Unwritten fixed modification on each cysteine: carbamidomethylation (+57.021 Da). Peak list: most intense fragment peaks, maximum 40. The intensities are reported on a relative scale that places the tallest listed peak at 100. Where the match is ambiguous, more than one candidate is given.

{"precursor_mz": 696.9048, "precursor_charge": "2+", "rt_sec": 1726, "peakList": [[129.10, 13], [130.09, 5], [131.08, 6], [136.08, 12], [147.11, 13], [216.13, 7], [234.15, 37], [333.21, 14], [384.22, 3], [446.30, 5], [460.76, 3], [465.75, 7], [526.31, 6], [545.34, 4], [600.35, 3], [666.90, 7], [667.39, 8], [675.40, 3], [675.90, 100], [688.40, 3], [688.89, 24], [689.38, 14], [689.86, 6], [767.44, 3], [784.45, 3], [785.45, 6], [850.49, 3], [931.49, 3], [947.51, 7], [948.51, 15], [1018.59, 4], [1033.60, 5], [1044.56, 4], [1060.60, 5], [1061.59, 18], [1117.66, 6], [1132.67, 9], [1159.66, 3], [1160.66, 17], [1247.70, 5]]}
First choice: RAQAVK[Carbamyl]SYLVSK
Conf.: very likely
Formula: C61H105N19O18
Precursor mass error: +4.7 ppm
Backbone bonds with an ion: 6 of 11
Neutral mass: 1391.795 Da
Peak assignments: 147.11 y1, 234.15 y2, 333.21 y3, 446.30 y4, 526.31 b5, 784.45 b7, 947.51 b8, 1060.60 b9, 1159.66 b10, 129.10 y1-H2O, 130.09 y1-NH3, 216.13 y2-H2O, 136.08 Imm-Y

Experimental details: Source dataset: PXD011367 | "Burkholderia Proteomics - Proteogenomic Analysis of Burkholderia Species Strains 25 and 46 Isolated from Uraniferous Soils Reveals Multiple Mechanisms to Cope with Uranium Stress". Biological source: Burkholderia sp. H5.7(2011). Sample conditions: strain: SRS-46; genome: SAMN08567954; material: cells; treatment: untreated (no uranium); dose: 0 µM uranium; time: 1 day; medium: 4 M medium with 0.04% yeast extract. Cleaved with trypsin. Recorded on Q Exactive.